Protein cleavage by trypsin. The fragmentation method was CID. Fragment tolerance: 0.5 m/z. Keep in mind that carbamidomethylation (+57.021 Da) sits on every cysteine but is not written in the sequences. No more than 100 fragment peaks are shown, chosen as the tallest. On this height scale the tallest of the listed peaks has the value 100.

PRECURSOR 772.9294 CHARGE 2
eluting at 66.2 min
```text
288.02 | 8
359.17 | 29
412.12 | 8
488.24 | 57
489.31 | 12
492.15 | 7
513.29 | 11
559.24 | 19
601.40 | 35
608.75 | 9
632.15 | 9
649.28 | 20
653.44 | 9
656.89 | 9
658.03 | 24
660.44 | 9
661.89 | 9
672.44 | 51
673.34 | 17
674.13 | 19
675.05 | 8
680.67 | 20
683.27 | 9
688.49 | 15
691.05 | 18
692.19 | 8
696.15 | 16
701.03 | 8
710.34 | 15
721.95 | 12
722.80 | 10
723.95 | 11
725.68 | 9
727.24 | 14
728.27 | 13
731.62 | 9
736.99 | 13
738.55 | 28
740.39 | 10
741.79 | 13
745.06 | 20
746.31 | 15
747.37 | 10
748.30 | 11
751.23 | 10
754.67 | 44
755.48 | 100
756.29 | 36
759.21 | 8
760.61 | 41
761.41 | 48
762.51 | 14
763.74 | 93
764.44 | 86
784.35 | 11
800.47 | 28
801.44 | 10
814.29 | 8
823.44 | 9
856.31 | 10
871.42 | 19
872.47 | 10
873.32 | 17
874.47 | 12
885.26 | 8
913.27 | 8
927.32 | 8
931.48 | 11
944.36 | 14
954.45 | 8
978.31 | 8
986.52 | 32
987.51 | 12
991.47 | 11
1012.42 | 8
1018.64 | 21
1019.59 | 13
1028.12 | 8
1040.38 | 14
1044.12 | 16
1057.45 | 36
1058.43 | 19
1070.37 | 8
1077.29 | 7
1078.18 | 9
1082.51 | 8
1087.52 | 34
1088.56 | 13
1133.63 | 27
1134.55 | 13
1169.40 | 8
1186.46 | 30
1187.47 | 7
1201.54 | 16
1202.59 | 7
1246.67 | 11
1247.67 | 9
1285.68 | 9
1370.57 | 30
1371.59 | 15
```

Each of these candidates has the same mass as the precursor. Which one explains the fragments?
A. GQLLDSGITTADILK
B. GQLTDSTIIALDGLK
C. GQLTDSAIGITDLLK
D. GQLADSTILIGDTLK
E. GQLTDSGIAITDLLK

Candidate A: GQLLDSGITTADILK. Number of matched b and y ions: 16 for A, 3 for B, 8 for C, 7 for D and 5 for E.

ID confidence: high, 99%
Peaks accounted for:
mz,ion
763.74,prec-H2O++
488.24,y4
761.41,y7
1057.45,b11
986.52,b10
1133.63,y11
1018.64,y10
1058.43,b11 isotope
559.24,y5
762.51,y7 isotope
1019.59,y10 isotope
1134.55,y11 isotope
987.51,b10 isotope
489.31,y4 isotope
874.47,y8
1246.67,y12
784.35,b8
931.48,y9
660.44,y6
1247.67,y12 isotope
1285.68,b13
412.12,b4